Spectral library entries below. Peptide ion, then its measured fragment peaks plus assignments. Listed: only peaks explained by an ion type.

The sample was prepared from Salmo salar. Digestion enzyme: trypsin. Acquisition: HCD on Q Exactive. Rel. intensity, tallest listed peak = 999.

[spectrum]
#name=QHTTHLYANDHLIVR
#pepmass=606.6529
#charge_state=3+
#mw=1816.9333
       mz abundance assignment
=============================
  110.072       999    imm. H
  136.076       543    imm. Y
  175.119       453        y1
  249.098       425     b2-17
  500.357       347        y4
  221.103       331 int HT-18
  637.413       327        y5
  387.271       305        y3
  600.980       287 precursor-17^3+
  248.115       272     b2-18
  937.527       271        y8
  319.210       271     y5^2+
  866.485       223        y7
  294.137       216  b5-18^2+
  251.150       212    int HL
 1100.596       203        y9
  588.253       181     b5-17
  274.187       156        y2
  350.679       150  b6-18^2+
  600.644       146 precursor-18^3+
  469.265       138     y8^2+
  752.437       121        y6
  239.114       120    int HT
  223.155       119 int HL-28
  587.267       117     b5-18
  340.160       105   int HTT
  350.147       105     b3-17
  266.125       102        b2
  701.340        84     b6-17
  582.756        78 b10-17^2+
  322.149        78 int HTT-18
 1164.504        76    b10-17
 1213.667        72       y10
  550.797        69     y9^2+
Reliability: 0.99

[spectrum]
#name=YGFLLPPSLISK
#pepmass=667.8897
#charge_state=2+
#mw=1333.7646
       mz abundance assignment
=============================
  741.450       999        y7
  120.081       738    imm. F
  368.160       343        b3
  318.181       229   int GFL
  221.093       212        b2
  136.076       203    imm. Y
  453.251       168        a4
  395.230       149  int LPPS
  854.530       143        y8
  261.160       106    int FL
  233.164       101 int FL-28
  481.242        79        b4
  147.113        71        y1
  644.396        68        y6
  205.097        61    int GF
  723.435        60     y7-18
  371.228        57     y7^2+
  129.102        50     y1-18
  234.144        48        y2
  547.344        42        y5
  431.264        39  int GFLL
  595.344        39 int PPSLIS
  282.146        31   int PPS
  967.609        31        y9
  340.164        31        a3
  193.098        29        a2
  185.093        27    int PS
  347.229        27        y3
Reliability: 0.99

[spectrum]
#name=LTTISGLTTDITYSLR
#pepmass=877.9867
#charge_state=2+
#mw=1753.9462
       mz abundance assignment
=============================
  298.177       999     b3-18
 1069.560       574        y9
 1326.691       546       y12
  187.145       529        a2
 1239.670       397       y11
  197.129       388     b2-18
  215.140       317        b2
  968.506       257        y8
  752.435       219        y6
  639.343       191        y5
  258.146       175   int ISG
  175.120       174        y1
  136.076       161    imm. Y
  867.454       160        y7
  201.124       139    int IS
 1182.627       138       y10
  375.236       137        y3
  302.171       136   int TIS
  538.302       135        y4
  173.129       127 int IS-28
  411.261       122     b4-18
  316.187       110        b3
  171.113        94    int GL
  555.315        91     b6-18
 1439.748        88       y13
 1308.661        86    y12-18
  143.118        67 int GL-28
  284.160        64 int TIS-18
  573.325        61        b6
Reliability: 0.90

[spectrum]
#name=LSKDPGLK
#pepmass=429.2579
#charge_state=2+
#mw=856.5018
       mz abundance assignment
=============================
  414.271       999        y4
  129.102       469     y1-18
  444.245       308        b4
  744.425       225        y7
  147.113       168        y1
  173.128       153        a2
  268.166       139   int PGL
  155.082       131    int PG
  372.717       121     y7^2+
  130.086       101     y1-17
  657.390        94        y6
  529.299        86        y5
  426.236        81     b4-18
  216.135        77    int SK
  244.129        75    int KD
  201.123        74        b2
  260.197        74        y2
  331.161        72   int SKD
  317.218        67        y3
  396.261        55     y4-18
  329.202        50     y6^2+
  320.687        50  y6-17^2+
  598.317        46        b6
  143.118        43 int GL-28
  171.113        30    int GL
  313.152        29 int SKD-18
  511.285        28     y5-18
  242.186        25     y2-18
  198.124        25 int SK-18
  711.400        24        b7
  270.107        21   int DPG
  213.088        20    int DP
  420.254        18 precursor-18^2+
  383.192        16  int DPGL
Reliability: 0.99

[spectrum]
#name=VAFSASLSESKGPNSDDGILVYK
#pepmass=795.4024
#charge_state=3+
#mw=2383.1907
       mz abundance assignment
=============================
  120.081       999    imm. F
  171.113       423        b2
  129.102       395     y1-18
  310.176       375        y2
  143.118       365        a2
 1277.637       217       y12
  147.113       215        y1
  173.128       204 int SL-28
  235.108       181    int FS
  288.133       180 int AFS-18
  954.979       175    y18^2+
  409.244       163        y3
  216.134       158    int SK
  854.920       158    y16^2+
  136.075       128    imm. Y
  217.098       128 int FS-18
  201.123       127    int SL
  130.086       112     y1-17
  522.327       104        y4
 1034.011       102    y20^2+
  207.112       100 int FS-28
  306.144        90   int AFS
  692.429        83        y6
 1220.600        82       y11
  990.490        80    y19^2+
  191.118        69 int AF-28
  911.457        69    y17^2+
  318.180        64        b3
  159.076        60    int SA
  746.883        60    y14^2+
  246.108        58   int SAS
  219.113        58    int AF
  807.448        56        y7
  703.868        54 y13^2+ M+1
  228.097        52 int SAS-18
  304.113        50   int SES
  387.202        48     b4-18
  405.212        47        b4
  703.361        46    y13^2+
  292.166        45     y2-18
 1107.541        41    y21^2+
  198.123        38 int SK-18
  922.478        34        y8
  811.410        33    y15^2+
Reliability: 0.99